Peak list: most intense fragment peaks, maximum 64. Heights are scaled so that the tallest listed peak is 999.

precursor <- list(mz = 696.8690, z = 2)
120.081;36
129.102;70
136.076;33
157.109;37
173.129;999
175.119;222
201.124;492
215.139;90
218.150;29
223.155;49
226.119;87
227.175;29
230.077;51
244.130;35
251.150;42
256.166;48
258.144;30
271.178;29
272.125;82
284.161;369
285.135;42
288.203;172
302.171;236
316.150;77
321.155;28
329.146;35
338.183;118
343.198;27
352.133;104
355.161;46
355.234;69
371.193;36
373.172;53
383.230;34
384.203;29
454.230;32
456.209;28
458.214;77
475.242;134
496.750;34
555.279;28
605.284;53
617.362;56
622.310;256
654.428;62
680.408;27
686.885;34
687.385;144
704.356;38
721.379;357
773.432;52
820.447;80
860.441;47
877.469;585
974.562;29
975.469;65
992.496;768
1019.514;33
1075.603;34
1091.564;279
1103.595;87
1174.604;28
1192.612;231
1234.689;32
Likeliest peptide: SLTVDGVVFHYR [very strong, 99%]
Formula: C64H97N17O18 | Error: +2.7 ppm | Organism: Homo sapiens | Precursor neutral mass: 1391.723 Da
Peaks accounted for: 120.081 [F immonium], 136.076 [Y immonium], 157.109 [y1-H2O+], 173.129 [a2+], 175.119 [y1+], 201.124 [b2+], 215.139 [int. LT], 256.166 [int. GVV], 272.125 [int. VDG], 284.161 [b3-H2O+], 285.135 [int. FH], 302.171 [b3+], 316.150 [int. TVD], 321.155 [y2-NH3+], 338.183 [y2+], 371.193 [int. VDGV], 373.172 [int. TVDG], 383.230 [b4-H2O+], 384.203 [int. VFH], 458.214 [y3-NH3+], 475.242 [y3+], 496.750 [y8++], 555.279 [b6-H2O+], 605.284 [y4-NH3+], 622.310 [y4+], 704.356 [y5-NH3+], 721.379 [y5+], 820.447 [y6+], 860.441 [y7-NH3+], 877.469 [y7+], 975.469 [y8-NH3+], 992.496 [y8+], 1091.564 [y9+], 1174.604 [y10-H2O+], 1192.612 [y10+]

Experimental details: Species: Homo sapiens. Sample conditions: clinical group: histologically normal; time: adult; material: monocytes; extract: basic reversed-phase peptide fractionation; method: basic reversed-phase fractionation, LTQ Orbitrap Elite; fraction: 22. Fragmentation was carried out by HCD.